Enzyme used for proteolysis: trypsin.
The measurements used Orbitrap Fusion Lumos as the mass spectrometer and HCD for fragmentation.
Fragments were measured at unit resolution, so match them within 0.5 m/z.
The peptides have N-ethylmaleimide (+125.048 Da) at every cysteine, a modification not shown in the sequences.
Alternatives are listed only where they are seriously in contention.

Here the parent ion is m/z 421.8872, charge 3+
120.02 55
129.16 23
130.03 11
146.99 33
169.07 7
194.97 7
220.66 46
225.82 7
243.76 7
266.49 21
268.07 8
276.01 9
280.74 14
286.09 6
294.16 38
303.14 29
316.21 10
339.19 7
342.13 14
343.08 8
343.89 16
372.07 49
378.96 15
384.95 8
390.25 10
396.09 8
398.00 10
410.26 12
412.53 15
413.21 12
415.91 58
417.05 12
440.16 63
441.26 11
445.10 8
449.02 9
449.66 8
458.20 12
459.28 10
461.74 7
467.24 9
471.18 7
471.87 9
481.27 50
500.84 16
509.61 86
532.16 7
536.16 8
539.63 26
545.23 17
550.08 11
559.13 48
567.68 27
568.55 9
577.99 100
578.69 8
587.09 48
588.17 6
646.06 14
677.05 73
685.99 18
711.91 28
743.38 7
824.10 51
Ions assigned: 120.02 immonium F, 146.99 y1, 220.66 y4++, 294.16 y5++, 303.14 y3, 339.19 b5++, 343.89 y6++, 378.96 y9+++, 412.53 b6++, 415.91 precursor-H2O+++, 440.16 y4, 441.26 y4 isotope, 449.02 b3, 481.27 b7++, 509.61 b8++, 550.08 b9-H2O++ or a4, 559.13 b9++, 567.68 y9++, 577.99 b4, 587.09 y5, 588.17 y5 isotope, 677.05 b5, 685.99 y6, 824.10 b6
First choice: ERYEVFHGVK
How sure: 99%
PTMs: none | Chemical formula: C58H86N16O16 | Error: -0.8 ppm | Share of listed intensity explained: 65% | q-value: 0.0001 | Observed mass: 1262.640 Da | Stretches of unproven order: R2-Y3